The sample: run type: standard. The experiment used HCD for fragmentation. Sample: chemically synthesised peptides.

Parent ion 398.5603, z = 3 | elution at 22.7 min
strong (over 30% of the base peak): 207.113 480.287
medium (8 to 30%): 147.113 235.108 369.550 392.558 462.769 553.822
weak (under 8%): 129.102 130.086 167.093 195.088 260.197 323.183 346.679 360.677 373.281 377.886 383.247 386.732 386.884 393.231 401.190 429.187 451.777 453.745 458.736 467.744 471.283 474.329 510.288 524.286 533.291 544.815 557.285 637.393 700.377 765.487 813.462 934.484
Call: SFGHKYTLIK (0.99)
Elemental formula: C57H88N14O14
Monoisotopic mass: 1192.6604 Da
Error: -1.1 ppm
Matched intensity: 88%
Bond coverage: 9 of 9
Observed mass: 1192.659 Da
Peaks accounted for: 147.11 = y1 | 260.20 = y2 | 373.28 = y3 | 474.33 = y4 | 637.39 = y5 | 765.49 = y6 | 383.25 = y6²⁺ | 451.78 = y7²⁺ | 480.29 = y8²⁺ | 553.82 = y9²⁺ | 369.55 = y9³⁺ | 235.11 = b2 | 429.19 = b4 | 557.29 = b5 | 360.68 = b6²⁺ | 934.48 = b8 | 467.74 = b8²⁺ | 524.29 = b9²⁺ | 129.10 = y1-H2O | 130.09 = y1-NH3 | 471.28 = y8-H2O²⁺ | 544.82 = y9-H2O²⁺ | 458.74 = b8-H2O²⁺ | 207.11 = a2 | 392.56 = p-H2O³⁺ | 167.09 = internal GH-CO | 195.09 = internal GH | 323.18 = internal GHK